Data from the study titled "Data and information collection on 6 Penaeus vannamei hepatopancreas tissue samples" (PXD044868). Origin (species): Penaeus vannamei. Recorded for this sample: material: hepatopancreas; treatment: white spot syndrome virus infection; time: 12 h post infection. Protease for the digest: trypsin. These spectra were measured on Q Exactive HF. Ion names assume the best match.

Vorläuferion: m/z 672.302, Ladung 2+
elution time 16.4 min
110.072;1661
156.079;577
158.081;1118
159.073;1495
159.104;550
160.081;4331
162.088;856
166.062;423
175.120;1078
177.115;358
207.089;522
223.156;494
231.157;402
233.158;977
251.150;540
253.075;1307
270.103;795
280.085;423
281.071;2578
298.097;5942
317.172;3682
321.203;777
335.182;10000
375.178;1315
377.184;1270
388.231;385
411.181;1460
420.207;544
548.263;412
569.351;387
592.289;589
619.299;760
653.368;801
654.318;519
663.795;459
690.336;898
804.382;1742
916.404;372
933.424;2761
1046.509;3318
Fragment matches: Imm-H at 110.072; y1 at 175.120; a2 at 270.103; b2-H2O at 280.085; b2 at 298.097; y4 at 388.231; b3 at 411.181; y5 at 548.263; y11 2+ at 592.289; y6 at 619.299; precursor-NH3 2+ at 663.795; y7 at 690.336; y8 at 804.382; y9-NH3 at 916.404; y9 at 933.424; y10 at 1046.509
Proposed sequence: C[+57.0215]HLENAAC[+57.0215]GGVR
Posterior probability: 99%
Other contenders: none found
PTMs: carbamidomethylation on C1 and carbamidomethylation on C8 | Formula: C52H86N20O18S2 | Intensity explained: 39%